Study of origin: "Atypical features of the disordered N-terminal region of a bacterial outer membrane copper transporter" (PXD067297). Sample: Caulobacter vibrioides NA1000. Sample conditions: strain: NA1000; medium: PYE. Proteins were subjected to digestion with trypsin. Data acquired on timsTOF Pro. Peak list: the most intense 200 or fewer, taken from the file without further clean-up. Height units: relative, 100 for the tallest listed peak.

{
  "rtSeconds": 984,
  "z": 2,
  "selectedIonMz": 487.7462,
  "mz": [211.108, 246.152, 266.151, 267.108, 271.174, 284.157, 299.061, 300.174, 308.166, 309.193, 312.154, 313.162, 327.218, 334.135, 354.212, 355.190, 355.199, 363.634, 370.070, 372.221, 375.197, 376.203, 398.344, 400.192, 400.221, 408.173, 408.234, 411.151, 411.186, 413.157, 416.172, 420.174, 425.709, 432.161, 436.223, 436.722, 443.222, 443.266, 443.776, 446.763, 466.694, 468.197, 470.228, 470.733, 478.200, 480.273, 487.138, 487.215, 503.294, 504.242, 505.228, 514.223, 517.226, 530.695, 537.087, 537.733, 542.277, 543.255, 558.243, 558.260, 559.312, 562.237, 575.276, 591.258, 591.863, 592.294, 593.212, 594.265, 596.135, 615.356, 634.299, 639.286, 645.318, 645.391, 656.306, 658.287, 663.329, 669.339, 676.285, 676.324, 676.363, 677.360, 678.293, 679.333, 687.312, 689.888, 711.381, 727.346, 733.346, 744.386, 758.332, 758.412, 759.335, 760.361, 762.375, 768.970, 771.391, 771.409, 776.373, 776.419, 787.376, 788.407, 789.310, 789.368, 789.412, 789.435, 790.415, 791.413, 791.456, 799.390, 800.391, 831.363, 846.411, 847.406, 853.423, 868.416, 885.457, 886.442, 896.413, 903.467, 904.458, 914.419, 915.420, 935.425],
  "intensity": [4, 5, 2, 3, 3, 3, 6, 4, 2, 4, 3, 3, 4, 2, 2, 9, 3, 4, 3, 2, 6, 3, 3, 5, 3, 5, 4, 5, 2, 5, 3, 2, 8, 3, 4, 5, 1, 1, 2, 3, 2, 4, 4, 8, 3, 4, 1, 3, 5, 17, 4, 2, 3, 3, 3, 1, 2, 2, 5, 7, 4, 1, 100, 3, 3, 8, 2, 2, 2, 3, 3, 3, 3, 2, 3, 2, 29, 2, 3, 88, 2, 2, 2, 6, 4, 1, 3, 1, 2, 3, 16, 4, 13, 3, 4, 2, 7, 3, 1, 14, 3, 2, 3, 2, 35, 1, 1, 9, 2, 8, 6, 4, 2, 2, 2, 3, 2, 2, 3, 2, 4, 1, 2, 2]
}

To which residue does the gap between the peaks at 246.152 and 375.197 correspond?
Spacing 129.045 -> glutamate (E), residue mass 129.043.

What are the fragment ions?
246.152 -> y2; 375.197 -> y3; 504.242 -> y4; 575.276 -> y5; 676.324 -> y6; 789.412 -> y7; 903.467 -> y8; 400.221 -> b4; 558.260 -> y5-NH3; 771.391 -> y7-H2O; 885.457 -> y8-H2O; 886.442 -> y8-NH3; 443.222 -> y8-H2O(2+); 271.174 -> a3; 372.221 -> a4; 376.203 -> y3 13C; 790.415 -> y7 13C

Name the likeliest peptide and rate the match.
#1 ANLTAEEAR (confidence 0.99)

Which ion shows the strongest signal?
m/z 575.276 is due to y5, that is, the last 5 residues (AEEAR), charge 1+.

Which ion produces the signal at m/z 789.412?
m/z 789.412 = y7; the last 7 residues (LTAEEAR), charge 1+.